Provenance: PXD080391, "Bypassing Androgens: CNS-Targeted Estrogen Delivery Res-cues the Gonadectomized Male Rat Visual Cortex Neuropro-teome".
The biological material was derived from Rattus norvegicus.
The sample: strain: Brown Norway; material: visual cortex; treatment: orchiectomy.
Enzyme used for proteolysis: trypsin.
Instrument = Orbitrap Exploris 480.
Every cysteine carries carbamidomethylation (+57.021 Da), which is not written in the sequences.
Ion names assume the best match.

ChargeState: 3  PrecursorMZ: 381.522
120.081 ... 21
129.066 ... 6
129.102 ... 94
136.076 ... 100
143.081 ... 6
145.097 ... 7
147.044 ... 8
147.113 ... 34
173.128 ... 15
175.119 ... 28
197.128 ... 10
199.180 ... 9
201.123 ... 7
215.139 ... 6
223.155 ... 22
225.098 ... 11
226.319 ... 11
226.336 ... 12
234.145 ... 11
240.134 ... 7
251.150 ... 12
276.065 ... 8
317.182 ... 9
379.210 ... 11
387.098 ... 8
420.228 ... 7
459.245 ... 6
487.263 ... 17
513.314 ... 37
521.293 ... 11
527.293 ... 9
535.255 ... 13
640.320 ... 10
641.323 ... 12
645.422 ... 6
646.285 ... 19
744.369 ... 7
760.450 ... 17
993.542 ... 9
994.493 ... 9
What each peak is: 147.113 is y1 | 420.228 is y3 | 535.255 is y4 | 317.182 is b3 | 129.102 is y1-18 | 646.285 is y5-17 | 136.076 is imm. Y
Proposed sequence: KTSYQDCIK
Confidence: near certain
Cleavages seen: 4 of 8 | Order not fixed by the main ion series: K1-S3, Y4-Q5, C7-I8